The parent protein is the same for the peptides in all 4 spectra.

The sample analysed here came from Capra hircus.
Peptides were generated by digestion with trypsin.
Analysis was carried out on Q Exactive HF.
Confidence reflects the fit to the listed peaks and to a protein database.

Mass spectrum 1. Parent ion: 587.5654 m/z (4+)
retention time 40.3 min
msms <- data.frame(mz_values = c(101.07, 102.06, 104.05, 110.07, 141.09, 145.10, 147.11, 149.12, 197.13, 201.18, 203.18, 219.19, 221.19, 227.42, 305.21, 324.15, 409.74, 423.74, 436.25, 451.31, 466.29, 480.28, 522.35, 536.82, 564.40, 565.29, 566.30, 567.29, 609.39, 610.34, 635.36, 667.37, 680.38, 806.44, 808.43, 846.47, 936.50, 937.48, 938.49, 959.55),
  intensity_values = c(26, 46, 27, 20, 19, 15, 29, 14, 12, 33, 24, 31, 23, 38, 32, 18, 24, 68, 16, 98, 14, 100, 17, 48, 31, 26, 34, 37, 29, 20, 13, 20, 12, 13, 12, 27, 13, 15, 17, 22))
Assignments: b6^2 at 480.28, y1 at 451.31, b5^2 at 423.74, b7^2 at 536.82, E immonium at 102.06, y3 at 609.39, M immonium at 104.05, b5 at 846.47, Q immonium at 101.07, b6 at 959.55, b9^2 at 667.37, b8^2 at 610.34, y2 at 522.35, y11-H2O^2 at 806.44
Peptide: (+304.21)-RGEAQLLM(+15.99)NEFESAK(+304.21)
Match confidence: confident, 99%
Lower-ranked matches: none found

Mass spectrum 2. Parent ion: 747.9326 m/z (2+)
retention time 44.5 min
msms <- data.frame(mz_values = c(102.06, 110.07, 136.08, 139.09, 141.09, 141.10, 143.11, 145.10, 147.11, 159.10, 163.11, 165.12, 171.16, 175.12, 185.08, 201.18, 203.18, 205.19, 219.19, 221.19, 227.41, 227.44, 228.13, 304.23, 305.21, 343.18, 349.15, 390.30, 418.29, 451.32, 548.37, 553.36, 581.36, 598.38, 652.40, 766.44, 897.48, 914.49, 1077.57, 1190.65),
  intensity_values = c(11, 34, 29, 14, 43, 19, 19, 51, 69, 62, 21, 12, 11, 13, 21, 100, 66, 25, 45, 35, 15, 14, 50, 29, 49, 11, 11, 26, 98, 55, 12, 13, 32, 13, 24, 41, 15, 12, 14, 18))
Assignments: b1 at 418.29, y1 at 451.32, b4 at 766.44, b2 at 581.36, Y immonium at 136.08, a1 at 390.30, b3 at 652.40, b5 at 897.48, y6 at 1077.57, a2 at 553.36, y2 at 598.38, y5 at 914.49, int(YAN) at 349.15
Peptide: (+304.21)-IYANMFK(+304.21)
Match confidence: confident, 99%
Lower-ranked matches: none found

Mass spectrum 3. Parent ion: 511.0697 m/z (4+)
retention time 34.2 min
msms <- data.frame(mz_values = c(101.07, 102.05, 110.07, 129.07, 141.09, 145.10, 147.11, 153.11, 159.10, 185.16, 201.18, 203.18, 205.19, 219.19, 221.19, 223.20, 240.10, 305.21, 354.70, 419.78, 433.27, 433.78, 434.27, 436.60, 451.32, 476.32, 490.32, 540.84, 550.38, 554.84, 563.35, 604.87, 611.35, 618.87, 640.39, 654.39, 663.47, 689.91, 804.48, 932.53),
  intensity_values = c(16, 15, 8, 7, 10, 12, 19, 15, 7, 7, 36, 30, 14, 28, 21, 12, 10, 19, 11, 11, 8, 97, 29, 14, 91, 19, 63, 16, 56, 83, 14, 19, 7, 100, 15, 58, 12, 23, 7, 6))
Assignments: b5^2 at 618.87, b2^2 at 433.78, y1 at 451.32, b4^2 at 554.84, b3^2 at 490.32, b6^2 at 654.39, y2 at 550.38, b7^2 at 689.91, intact tag at 305.21, Q immonium at 101.07, E immonium at 102.05, y3 at 663.47
Peptide: (+304.21)-EK(+304.21)LEQAAIVK(+304.21)
Match confidence: fairly confident, 90%
Lower-ranked matches: none found

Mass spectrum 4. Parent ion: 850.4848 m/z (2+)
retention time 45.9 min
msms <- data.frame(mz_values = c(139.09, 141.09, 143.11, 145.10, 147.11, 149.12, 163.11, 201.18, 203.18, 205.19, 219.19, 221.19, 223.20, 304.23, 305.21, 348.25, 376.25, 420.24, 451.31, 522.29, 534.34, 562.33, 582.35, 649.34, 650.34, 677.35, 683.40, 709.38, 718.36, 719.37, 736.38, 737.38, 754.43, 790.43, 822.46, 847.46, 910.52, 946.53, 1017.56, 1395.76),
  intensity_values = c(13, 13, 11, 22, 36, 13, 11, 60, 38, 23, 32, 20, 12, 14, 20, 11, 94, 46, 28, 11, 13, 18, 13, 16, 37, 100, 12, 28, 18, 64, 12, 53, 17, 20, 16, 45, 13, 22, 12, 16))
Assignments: b3 at 677.35, b1 at 376.25, b5 at 847.46, y1 at 451.31, b6 at 946.53, b4 at 790.43, intact tag at 305.21, b2 at 562.33, y4 at 754.43, y2 at 582.35, y6 at 910.52, a2 at 534.34, y3 at 683.40, b7 at 1017.56, a1 at 348.25
Peptide: (+304.21)-AWDIGVATMK(+304.21)
Match confidence: confident, 99%
Lower-ranked matches: none found

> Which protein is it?
peptidylprolyl isomerase (FKBP5, A0A8C2PHW5).

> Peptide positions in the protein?
AWDIGVATMK (96-105), EKLEQAAIVK (270-279), RGEAQLLMNEFESAK (364-378), IYANMFK (415-421).

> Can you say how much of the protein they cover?
The peptides include 42 of the 465 residues of the protein (9%).